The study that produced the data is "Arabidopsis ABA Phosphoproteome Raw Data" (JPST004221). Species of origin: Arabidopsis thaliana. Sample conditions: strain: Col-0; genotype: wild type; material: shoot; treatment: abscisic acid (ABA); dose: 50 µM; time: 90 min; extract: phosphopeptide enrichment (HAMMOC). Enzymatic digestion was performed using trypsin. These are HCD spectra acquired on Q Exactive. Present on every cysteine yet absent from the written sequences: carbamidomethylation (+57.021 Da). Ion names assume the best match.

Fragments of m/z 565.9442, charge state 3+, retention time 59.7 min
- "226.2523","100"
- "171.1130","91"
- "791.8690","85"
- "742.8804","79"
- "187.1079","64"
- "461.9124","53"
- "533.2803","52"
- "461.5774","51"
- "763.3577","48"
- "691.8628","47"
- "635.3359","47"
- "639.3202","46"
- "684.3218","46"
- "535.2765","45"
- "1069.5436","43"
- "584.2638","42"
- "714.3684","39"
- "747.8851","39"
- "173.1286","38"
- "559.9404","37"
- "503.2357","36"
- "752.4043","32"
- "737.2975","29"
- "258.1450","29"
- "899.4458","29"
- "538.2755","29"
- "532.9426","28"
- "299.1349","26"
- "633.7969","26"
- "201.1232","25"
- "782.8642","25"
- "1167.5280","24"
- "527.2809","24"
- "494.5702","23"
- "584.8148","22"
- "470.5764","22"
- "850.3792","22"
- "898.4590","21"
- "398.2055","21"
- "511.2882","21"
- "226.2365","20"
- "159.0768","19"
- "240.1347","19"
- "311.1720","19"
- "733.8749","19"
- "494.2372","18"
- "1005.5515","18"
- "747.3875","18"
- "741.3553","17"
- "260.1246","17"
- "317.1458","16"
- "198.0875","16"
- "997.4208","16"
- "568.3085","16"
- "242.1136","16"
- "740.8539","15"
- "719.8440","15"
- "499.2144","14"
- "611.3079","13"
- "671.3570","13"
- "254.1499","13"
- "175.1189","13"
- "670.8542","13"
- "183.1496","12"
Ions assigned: 737.2975 = y6, 850.3792 = y7 +I, 997.4208 = y8 +M[Oxidation], 499.2144 = y8 2+, 1167.5280 = y10 +GL, 584.2638 = y10 2+, 633.7969 = y11 2+ +V, 684.3218 = y12 2+ +T, 719.8440 = y13 2+ +A, 763.3577 = y14 2+ +S, 791.8690 = y15 2+ +G, 171.1130 = b2 +LG, 258.1450 = b3 +S, 538.2755 = y5-H3PO4, 639.3202 = y6-H3PO4, 752.4043 = y7-H3PO4, 899.4458 = y8-H3PO4, 1069.5436 = y10-H3PO4, 535.2765 = y10-H3PO4 2+, 584.8148 = y11-H3PO4 2+, 635.3359 = y12-H3PO4 2+, 670.8542 = y13-H3PO4 2+, 714.3684 = y14-H3PO4 2+, 742.8804 = y15-H3PO4 2+, 782.8642 = y15-H2O 2+, 240.1347 = b3-H2O, 311.1720 = b4-H2O, 511.2882 = b6-H2O, 568.3085 = b7-H2O, 533.2803 = parent-H3PO4 3+, 559.9404 = parent-H2O 3+, 159.0768 = SA internal, 173.1286 = TV-CO internal, 201.1232 = TV internal, 242.1136 = SAT-H2O internal, 260.1246 = SAT internal, 317.1458 = GSAT internal, 671.3570 = y13-H3PO4 2+ isotope
Best match: LGSATVGLM[Oxidation]ITAS[Phospho]HNK
Match confidence: 95%
Precursor mass error: +2.6 ppm
Share of listed intensity explained: 62%
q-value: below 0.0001
Order taken from the database: G7-L8, T11-K16